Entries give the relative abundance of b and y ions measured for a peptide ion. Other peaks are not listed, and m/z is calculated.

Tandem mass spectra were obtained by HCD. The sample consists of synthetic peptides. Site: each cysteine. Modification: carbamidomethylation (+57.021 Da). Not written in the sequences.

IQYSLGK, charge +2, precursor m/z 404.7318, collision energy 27
147.113	50	y1
204.134	260	y2
242.150	270	b2
317.218	190	y3
348.190	30	y6++
404.250	240	y4
567.314	999	y5
695.372	450	y6

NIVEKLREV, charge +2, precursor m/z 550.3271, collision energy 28
228.134	430	b2
322.708	20	y5++
327.203	120	b3
387.229	40	y6++
403.230	70	y3
427.266	40	b7++
436.764	430	y7++
456.245	30	b4
491.788	60	b8++
493.306	120	y8++
516.314	130	y4
644.409	240	y5
697.424	10	b6
773.452	559	y6
872.520	999	y7

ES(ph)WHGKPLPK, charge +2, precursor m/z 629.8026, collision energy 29
147.113	90	y1
244.166	999	y2
357.250	30	y3
388.742	270	y7++
454.302	260	y4
481.782	140	y8++
582.397	50	y5
639.419	529	y6
776.478	250	y7

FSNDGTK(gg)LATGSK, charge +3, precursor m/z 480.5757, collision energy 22
147.113	150	y1
235.108	180	b2
288.671	60	y6++
291.166	80	y3
392.214	260	y4
409.740	170	y7++
432.696	110	b7++
460.264	40	y8++
463.251	559	y5
464.178	80	b4
488.775	90	y9++
489.238	100	b8++
524.757	140	b9++
546.288	140	y10++
576.335	410	y6
603.310	649	y11++
622.247	60	b6
646.826	999	y12++
864.385	80	b7

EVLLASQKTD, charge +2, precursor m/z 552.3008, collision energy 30
134.045	30	y1
229.118	679	b2
235.092	70	y2
342.202	410	b3
363.187	260	y3
381.703	30	y7++
455.286	60	b4
491.246	90	y4
526.324	30	b5
578.278	559	y5
649.315	999	y6
762.399	549	y7
875.483	400	y8
970.557	10	b9
974.552	10	y9

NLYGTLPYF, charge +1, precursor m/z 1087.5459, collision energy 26
228.134	130	b2
329.150	70	y2
391.198	180	b3
426.202	999	y3
448.219	80	b4
539.286	290	y4
549.267	340	b5
662.351	509	b6
697.356	20	y6
860.419	90	y7
922.467	40	b8

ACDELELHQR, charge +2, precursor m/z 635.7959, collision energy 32
175.119	190	y1
232.075	410	b2
303.178	330	y2
347.102	310	b3
398.227	40	y6++
440.236	509	y3
462.749	60	y7++
476.145	180	b4
520.262	80	y8++
553.320	559	y4
589.229	50	b5
600.277	290	y9++
682.363	729	y5
718.271	60	b6
795.447	579	y6
831.355	20	b7
924.490	370	y7
968.414	40	b8
1039.517	999	y8
1096.473	20	b9
1199.547	30	y9

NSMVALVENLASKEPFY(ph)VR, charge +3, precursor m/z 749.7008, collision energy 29
175.119	30	y1
202.082	180	b2
274.187	30	y2
333.123	350	b3
381.173	40	y5++
432.191	100	b4
503.228	40	b5
517.217	10	y3
588.776	20	y9++
616.312	30	b6
664.285	10	y4
702.340	70	y11++
761.338	360	y5
766.861	130	y12++
816.395	310	y13++
872.937	350	y14++
890.381	60	y6
908.456	999	y15++
957.990	589	y16++
1018.476	40	y7
1023.510	290	y17++
1067.026	10	y18++
1105.508	100	y8
1176.545	90	y9
1289.629	20	y10
1403.672	30	y11
1532.714	10	y12

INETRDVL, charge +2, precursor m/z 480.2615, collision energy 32
132.102	120	y1
228.134	120	b2
357.177	20	b3
365.180	30	b6++
502.298	40	y4
603.346	310	y5
614.326	10	b5
729.353	140	b6
732.389	500	y6
828.421	130	b7
846.432	999	y7